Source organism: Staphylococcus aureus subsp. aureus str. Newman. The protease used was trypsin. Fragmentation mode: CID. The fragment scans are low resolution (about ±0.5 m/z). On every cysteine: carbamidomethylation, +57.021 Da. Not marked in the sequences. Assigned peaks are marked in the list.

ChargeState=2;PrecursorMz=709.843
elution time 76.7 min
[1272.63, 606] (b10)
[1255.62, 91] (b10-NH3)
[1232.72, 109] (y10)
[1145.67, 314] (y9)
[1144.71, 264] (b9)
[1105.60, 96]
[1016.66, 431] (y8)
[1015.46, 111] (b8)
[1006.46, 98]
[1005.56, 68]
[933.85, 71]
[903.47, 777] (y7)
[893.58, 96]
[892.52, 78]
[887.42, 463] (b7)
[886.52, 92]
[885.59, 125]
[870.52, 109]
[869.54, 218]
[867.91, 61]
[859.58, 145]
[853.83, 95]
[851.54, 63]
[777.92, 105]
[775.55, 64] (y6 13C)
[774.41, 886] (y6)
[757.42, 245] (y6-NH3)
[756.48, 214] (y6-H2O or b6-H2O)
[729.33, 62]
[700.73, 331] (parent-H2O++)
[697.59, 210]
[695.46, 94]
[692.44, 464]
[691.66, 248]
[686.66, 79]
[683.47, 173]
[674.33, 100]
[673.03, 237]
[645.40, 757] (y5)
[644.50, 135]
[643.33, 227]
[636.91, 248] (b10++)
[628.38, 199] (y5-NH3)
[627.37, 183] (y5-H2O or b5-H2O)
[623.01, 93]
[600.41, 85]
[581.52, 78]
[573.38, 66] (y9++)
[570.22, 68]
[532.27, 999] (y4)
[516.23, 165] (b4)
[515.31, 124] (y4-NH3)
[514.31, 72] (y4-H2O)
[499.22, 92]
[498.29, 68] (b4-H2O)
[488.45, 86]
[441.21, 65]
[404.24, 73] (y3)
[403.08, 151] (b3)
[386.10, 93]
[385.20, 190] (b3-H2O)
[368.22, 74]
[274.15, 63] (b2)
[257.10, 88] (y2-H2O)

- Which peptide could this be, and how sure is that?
  WSELEEIKEQQ (prob. 99%)

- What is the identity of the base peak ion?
  The annotation at m/z 532.27 is y4, which stands for the last 4 residues (KEQQ), charge 1+.

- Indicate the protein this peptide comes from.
  ABC transporter, ATP-binding protein (NWMN_0688, A0A0H3K7H8), residues 617 to 627.

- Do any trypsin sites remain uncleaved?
  Cleavage was missed after K8, for a total of 1.

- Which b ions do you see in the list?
  b2, b3, b4, b7, b8, b9 and b10.